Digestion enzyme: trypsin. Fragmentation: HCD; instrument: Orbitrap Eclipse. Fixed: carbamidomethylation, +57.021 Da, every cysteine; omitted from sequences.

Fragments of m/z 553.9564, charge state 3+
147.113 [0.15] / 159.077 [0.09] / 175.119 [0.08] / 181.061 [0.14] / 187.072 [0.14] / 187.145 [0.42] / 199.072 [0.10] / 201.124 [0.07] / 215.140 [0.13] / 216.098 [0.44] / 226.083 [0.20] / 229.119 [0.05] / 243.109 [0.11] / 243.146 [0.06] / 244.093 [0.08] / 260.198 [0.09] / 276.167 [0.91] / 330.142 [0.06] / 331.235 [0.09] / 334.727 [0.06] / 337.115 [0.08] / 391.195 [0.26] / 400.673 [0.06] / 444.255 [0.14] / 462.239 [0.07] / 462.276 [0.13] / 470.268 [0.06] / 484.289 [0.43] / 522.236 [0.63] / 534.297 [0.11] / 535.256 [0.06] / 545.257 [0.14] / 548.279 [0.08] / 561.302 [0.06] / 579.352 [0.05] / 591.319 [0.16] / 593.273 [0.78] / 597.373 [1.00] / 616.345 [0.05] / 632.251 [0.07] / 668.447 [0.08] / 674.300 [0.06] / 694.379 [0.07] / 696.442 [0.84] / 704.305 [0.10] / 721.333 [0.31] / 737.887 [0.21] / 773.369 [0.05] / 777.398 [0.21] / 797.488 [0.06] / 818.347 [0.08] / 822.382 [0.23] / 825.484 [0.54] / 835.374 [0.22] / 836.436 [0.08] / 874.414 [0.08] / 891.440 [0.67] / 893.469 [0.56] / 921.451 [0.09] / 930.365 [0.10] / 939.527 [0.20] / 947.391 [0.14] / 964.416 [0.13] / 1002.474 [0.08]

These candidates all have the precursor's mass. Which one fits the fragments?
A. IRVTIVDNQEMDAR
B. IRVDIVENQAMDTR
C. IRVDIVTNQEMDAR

B, namely IRVDIVENQAMDTR. For the b and y ions, the match counts are 2 for A, 15 for B and 6 for C.

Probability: 0.99
Annotated peaks:
175.119 y1
201.124 internal DI-CO
226.083 internal EN-H2O
229.119 internal DI
243.109 internal NQ
244.093 internal EN
276.167 y2
391.195 y3
470.268 b8++
484.289 b4
522.236 y4
534.297 b9++
548.279 parent-NH3+++
561.302 b10-NH3++
593.273 y5
597.373 b5
668.447 a6
696.442 b6
704.305 y6-NH3
721.333 y6
797.488 a7
818.347 y7-NH3
825.484 b7
835.374 y7
939.527 b8
947.391 y8-NH3
964.416 y8
Probably co-isolated: SQNWEMAIK, charge 2, m/z 553.77; its peaks: y1 147.113, b2 216.098, y2 260.198, b3 330.142, y3 331.235, y4 462.276, y5 591.319, y6 777.398, y7 891.440